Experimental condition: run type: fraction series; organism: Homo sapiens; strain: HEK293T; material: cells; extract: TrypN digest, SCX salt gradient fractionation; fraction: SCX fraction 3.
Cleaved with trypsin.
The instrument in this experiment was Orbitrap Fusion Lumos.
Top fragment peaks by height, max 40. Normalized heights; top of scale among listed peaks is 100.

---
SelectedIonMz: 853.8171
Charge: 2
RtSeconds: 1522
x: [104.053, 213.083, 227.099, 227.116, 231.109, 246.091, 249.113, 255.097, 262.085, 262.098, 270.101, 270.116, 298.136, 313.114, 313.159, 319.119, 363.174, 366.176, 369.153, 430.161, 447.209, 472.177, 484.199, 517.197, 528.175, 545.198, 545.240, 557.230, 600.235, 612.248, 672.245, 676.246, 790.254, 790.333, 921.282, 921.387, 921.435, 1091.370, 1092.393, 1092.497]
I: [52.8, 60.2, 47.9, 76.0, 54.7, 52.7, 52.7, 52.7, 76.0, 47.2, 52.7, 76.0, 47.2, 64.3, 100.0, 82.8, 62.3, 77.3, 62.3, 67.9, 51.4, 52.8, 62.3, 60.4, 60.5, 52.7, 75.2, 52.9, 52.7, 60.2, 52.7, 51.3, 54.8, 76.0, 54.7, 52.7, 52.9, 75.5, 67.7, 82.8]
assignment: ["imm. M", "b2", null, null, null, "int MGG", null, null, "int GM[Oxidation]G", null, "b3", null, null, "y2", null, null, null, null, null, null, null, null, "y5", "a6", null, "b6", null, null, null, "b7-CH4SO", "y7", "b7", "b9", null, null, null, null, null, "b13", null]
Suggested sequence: DPGM[Oxidation]GAMGGMGGGMGGGM[Oxidation]F
Assignment confidence: 0.75
Close rivals: DPGM[Oxidation]GAMGGMGGGM[Oxidation]GGGMF, probability 0.10
The fragments leave the site open.
Neutral mass: 1705.620 Da